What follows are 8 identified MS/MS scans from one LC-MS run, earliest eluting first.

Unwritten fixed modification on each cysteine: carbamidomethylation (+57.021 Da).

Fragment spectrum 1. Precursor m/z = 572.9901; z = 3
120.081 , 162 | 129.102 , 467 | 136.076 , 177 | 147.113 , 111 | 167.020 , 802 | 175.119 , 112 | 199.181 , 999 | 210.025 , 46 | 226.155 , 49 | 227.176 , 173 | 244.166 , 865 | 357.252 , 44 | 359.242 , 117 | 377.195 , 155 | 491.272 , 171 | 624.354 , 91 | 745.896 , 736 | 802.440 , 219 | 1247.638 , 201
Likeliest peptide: LLGADGEYGKDLKLPK [fairly high]
Annotated peaks:
ion	m/z
y_1-H2O	129.102
imm. Y	136.076
y_1	147.113
a_2	199.181
y_2-H2O	226.155
b_2	227.176
y_2	244.166
y_3	357.252
y_11^2	624.354
y_14^2	745.896
y_15^2	802.440

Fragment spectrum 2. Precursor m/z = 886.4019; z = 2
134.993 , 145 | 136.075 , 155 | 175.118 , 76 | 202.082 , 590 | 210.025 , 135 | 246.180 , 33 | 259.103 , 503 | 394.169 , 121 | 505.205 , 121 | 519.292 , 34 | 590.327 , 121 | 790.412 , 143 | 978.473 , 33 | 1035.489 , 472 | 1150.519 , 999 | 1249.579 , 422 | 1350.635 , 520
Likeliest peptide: NSGYTVDGGMAEACIVK [high]
Annotated peaks:
ion	m/z
imm. Y	136.075
b_2	202.082
y_2	246.180
b_3	259.103
b_5-H2O	505.205
y_4	519.292
y_5	590.327
y_7	790.412
y_9	978.473
y_10	1035.489
y_11	1150.519
y_12	1249.579
y_13	1350.635

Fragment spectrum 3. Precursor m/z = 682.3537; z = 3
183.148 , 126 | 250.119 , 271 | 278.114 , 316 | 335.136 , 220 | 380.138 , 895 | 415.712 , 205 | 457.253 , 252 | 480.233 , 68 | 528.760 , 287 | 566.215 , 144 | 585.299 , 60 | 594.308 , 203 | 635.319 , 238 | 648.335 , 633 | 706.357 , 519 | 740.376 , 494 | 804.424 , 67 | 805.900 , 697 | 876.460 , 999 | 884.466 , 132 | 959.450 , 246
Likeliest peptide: FKRGPEDEPIGLALESMR [fairly high]
Annotated peaks:
ion	m/z
b_7^2	415.712
b_8^2	480.233
b_9^2	528.760
b_10^2	585.299
y_5	635.319
y_6	706.357
y_8	876.460
b_8	959.450

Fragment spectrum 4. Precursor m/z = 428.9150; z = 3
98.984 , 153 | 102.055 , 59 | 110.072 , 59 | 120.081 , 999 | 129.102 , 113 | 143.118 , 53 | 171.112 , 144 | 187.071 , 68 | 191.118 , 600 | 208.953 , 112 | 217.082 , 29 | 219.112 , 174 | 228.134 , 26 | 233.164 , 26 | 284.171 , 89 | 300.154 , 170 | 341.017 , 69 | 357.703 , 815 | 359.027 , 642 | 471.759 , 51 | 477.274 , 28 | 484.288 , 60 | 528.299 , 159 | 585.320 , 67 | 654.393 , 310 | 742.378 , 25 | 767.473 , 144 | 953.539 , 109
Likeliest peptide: AFLGELGLSLHK [high]
Annotated peaks:
ion	m/z
imm. E	102.055
imm. H	110.072
imm. F	120.081
y_1-H2O	129.102
LG-CO internal	143.118
LG internal	171.112
GE internal	187.071
a_2	191.118
b_2	219.112
y_2	284.171
LGE internal	300.154
y_9^2	477.274
y_4	484.288
y_6	654.393
y_7	767.473
y_9	953.539

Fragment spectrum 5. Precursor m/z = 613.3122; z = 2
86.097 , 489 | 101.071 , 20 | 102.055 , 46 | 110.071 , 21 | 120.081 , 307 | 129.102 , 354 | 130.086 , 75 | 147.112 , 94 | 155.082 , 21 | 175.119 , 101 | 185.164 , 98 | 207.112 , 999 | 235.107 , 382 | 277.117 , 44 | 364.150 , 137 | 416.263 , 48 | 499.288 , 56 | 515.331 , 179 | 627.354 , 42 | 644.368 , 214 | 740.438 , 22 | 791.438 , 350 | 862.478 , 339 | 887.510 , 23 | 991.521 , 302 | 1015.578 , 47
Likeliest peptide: SFEAFEVQLR [high]
Annotated peaks:
ion	m/z
imm. L/I	86.097
imm. Q	101.071
imm. E	102.055
imm. F	120.081
y_1	175.119
a_2	207.112
b_2	235.107
FE internal	277.117
b_3	364.150
y_3	416.263
y_4	515.331
y_5	644.368
y_6	791.438
y_7	862.478
y_8	991.521

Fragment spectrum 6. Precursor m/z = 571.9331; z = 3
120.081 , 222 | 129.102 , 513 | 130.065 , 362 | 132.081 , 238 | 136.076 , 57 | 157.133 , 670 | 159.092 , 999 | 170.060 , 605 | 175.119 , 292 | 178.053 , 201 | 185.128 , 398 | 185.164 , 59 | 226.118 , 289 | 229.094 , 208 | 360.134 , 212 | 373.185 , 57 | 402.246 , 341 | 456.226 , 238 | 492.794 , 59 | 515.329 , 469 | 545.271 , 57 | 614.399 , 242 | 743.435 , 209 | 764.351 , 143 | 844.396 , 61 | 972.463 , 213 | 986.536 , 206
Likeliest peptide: WCDEHGWEVILNR [high]
Annotated peaks:
ion	m/z
imm. W	159.092
y_1	175.119
y_3	402.246
y_4	515.329
y_5	614.399
y_6	743.435
y_12^2	764.351
y_8	986.536

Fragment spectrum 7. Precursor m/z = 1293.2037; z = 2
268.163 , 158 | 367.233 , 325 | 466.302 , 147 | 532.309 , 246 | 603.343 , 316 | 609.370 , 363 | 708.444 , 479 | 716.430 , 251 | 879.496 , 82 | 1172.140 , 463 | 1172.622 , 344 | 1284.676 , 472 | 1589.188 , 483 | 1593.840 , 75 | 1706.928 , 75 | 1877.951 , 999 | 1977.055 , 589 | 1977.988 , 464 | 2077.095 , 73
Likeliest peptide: NKPVAVVGGGNTAVEEALYLANIASK [fairly high]
Annotated peaks:
ion	m/z
PVA internal	268.163
PVAV internal	367.233
PVAVV internal	466.302
y_5	532.309
y_6	603.343
b_6	609.370
b_7	708.444
y_7	716.430
b_10	879.496
y_24^2	1172.140
prec-NH3^2	1284.676
b_17	1593.840
b_18	1706.928
y_19	1877.951
y_20	1977.055

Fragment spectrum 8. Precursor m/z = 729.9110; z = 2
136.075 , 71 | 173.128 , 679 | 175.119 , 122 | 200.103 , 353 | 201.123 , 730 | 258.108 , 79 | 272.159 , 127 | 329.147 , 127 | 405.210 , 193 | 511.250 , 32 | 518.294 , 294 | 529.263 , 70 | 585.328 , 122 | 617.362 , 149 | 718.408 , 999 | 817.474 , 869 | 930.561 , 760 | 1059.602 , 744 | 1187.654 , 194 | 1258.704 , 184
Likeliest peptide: SLAQELVTVLTER [high]
Annotated peaks:
ion	m/z
a_2	173.128
y_1	175.119
AQ internal	200.103
b_2	201.123
QE internal	258.108
b_3	272.159
AQE internal	329.147
y_3	405.210
b_5-H2O	511.250
y_4	518.294
b_5	529.263
y_10-H2O^2	585.328
y_5	617.362
y_6	718.408
y_7	817.474
y_8	930.561
y_9	1059.602
y_10	1187.654
y_11	1258.704

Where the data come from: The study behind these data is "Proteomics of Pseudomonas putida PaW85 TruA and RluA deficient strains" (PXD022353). The biological source of the sample is Pseudomonas putida KT2440. Conditions of this sample: strain: PaW85 (KT2440 isogenic); material: whole cells; genotype: truA deletion; medium: M9 glucose + casamino acids; time: mid-log phase. Digested with trypsin. Analysis was carried out on LTQ Orbitrap XL.